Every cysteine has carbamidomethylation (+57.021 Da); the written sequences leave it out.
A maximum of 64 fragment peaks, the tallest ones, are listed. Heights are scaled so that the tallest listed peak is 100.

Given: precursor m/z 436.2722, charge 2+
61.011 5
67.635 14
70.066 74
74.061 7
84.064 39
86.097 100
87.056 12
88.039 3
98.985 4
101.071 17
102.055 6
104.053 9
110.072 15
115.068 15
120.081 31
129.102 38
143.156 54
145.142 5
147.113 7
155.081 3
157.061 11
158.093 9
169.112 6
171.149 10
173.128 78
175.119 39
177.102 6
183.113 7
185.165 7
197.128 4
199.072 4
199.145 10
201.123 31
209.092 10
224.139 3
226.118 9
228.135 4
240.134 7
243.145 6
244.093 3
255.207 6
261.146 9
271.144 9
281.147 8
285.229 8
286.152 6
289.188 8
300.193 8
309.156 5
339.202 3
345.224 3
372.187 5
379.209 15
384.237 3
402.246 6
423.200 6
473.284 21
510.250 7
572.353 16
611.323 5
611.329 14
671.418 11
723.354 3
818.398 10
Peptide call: SIVVAVQR
Confidence: very high, 99%
Chemical formula: C38H70N12O11; Monoisotopic mass: 870.5287 Da; Precursor mass error: +1.3 ppm; Explained intensity: 38%; Backbone bonds with an ion: 5 of 7; Protein: Small ribosomal subunit protein uS17c (LOC112285812, A0A2K1LBI6); Protein positions: 16-23
Explained peaks: 86.097 L/I immonium; 173.128 a2; 175.119 y1; 201.123 b2; 473.284 y4; 101.071 Q immonium; 572.353 y5; 671.418 y6; 158.093 y1-NH3; 300.193 b3; 183.113 b2-H2O; 286.152 y2-NH3; 402.246 y3; 384.237 y3-H2O

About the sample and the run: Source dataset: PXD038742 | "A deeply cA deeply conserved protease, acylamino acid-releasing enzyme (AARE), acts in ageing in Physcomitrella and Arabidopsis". The study examines the role of acylamino acid-releasing enzymes (AARE), proteases acting on oxidized proteins, in plant ageing in the moss Physcomitrella and in Arabidopsis. Proteomics here covers immunoprecipitations of Citrine-tagged PpAARE isoforms from Physcomitrella protonema to identify the tagged protein and its interaction partners, including other AARE isoforms. Conditions of this sample: organism: Physcomitrella patens. The enzyme used for digestion was trypsin. The measurements were made on Q Exactive.